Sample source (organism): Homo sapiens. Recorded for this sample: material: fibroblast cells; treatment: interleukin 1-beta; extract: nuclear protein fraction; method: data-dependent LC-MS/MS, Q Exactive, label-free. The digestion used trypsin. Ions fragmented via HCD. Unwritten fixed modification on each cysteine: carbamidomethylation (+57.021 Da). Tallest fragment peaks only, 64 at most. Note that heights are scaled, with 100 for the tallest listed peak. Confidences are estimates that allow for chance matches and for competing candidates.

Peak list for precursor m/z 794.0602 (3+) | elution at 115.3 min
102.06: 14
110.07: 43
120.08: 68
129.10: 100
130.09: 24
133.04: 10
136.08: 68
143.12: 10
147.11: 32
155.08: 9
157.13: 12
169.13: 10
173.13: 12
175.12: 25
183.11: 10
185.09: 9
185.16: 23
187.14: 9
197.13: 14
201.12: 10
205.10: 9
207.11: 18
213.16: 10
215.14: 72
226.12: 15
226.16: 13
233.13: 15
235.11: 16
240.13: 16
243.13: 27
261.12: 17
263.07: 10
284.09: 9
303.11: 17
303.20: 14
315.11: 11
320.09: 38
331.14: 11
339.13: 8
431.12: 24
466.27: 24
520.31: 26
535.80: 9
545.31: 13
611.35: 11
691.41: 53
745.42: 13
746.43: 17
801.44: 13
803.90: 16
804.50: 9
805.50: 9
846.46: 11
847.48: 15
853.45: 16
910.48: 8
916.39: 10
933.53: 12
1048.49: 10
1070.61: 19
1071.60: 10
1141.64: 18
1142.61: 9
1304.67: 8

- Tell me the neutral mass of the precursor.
  2379.159 Da. Working: subtract the proton mass 1.00728 from the m/z, then multiply by 3.

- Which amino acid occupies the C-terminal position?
  Lysine, symbol K.

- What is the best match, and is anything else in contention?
  IEGDM[Oxidation]IVCAAYAHELPKYGVK, probability 99%

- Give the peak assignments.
  129.10 -> y1-H2O | 215.14 -> a2 | 136.08 -> imm(Y) | 691.41 -> y6 | 110.07 -> imm(H) | 320.09 -> internal-GDM[Oxidation] | 147.11 -> y1 | 243.13 -> b2 | 130.09 -> y1-NH3 | 466.27 -> y4 | 1070.61 -> y9 | 1141.64 -> y10 | 303.11 -> internal-CAA | 853.45 -> y15++ | 803.90 -> y14++ | 102.06 -> imm(E) | 303.20 -> y3 | 545.31 -> internal-PKYGV | 933.53 -> y8 | 331.14 -> internal-VCA | 133.04 -> imm(C(cam)) | 916.39 -> b8-H2O | 805.50 -> y7 isotope | 804.50 -> y7 | 535.80 -> y9++

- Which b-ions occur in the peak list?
  b2.